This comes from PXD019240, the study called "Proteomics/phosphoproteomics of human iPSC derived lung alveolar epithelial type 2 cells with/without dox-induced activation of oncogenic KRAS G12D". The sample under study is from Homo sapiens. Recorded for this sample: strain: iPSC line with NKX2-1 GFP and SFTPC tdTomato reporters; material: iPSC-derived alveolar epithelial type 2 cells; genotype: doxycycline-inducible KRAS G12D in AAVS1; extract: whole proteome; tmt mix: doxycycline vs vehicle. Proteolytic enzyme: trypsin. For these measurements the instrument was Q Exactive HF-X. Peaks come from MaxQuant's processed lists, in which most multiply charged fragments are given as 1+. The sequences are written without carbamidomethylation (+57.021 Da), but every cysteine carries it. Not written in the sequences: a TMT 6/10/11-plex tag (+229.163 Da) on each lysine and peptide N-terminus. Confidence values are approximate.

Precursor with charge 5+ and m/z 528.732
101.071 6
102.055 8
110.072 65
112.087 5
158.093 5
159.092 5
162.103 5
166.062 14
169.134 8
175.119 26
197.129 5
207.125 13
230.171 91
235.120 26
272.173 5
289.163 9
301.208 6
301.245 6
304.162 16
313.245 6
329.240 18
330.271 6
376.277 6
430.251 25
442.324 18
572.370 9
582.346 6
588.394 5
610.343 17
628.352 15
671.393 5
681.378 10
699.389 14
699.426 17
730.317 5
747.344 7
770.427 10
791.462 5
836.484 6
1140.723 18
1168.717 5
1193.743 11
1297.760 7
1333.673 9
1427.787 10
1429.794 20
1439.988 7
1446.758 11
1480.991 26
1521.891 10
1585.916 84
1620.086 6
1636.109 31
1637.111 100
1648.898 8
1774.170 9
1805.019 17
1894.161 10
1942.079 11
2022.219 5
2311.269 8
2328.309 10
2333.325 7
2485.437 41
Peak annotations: 175.119 -> y1, 272.173 -> y2, 1439.988 -> y8, 1636.109 -> y10, 301.208 -> b1, 430.251 -> b2, 628.352 -> b4, 699.389 -> b5, 770.427 -> b6, 158.093 -> y1-NH3, 610.343 -> b4-H2O, 681.378 -> b5-H2O, 671.393 -> a5, 101.071 -> imm Q, 102.055 -> imm E, 110.072 -> imm H, 112.087 -> imm R-NH3, 230.171 -> tag ion
Top candidate: AEPTAAPHPVLKQVIKPR [0.99]
Mods: only the fixed ones; Molecular formula: C113[13C]12H210N29[15N]3O29; Theoretical neutral mass: 2638.6255 Da; Share of listed intensity explained: 35%; Bond coverage: 9 of 17; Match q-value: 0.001; Organism: Homo sapiens; Precursor neutral mass: 2638.624 Da; Residues whose order the peaks leave open: P3-T4, P7-H8, P9-V10, L11-K16